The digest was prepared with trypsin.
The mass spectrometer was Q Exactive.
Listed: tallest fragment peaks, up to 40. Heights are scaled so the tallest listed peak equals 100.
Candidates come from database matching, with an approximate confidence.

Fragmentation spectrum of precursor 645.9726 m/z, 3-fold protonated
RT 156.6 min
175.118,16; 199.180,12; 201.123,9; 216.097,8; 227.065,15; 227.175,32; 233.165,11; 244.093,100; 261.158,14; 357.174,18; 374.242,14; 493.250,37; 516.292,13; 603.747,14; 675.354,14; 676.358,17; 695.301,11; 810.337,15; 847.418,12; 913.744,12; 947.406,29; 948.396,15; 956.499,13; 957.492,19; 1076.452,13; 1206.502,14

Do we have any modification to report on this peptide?
None to report.

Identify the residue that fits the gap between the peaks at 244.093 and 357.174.
gap=113.081; residue=leucine or isoleucine (L/I); residue mass=113.084

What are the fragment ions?
175.118: y1+ +R, 493.250: y4+ +GFN, 695.301: y6+ +SD, 810.337: y7+ +D, 947.406: y8+ +H, 1206.502: y10+ +MQ, 603.747: y10++, 244.093: b2+ +DQ, 357.174: b3+ +L, 227.065: b2-NH3+, 216.097: a2+, 199.180: int LL-CO, 227.175: int LL, 233.165: int LF-CO, 261.158: int LF, 374.242: int LLF

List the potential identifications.
DQLLFLMQHDSDGFNR
Conf.: high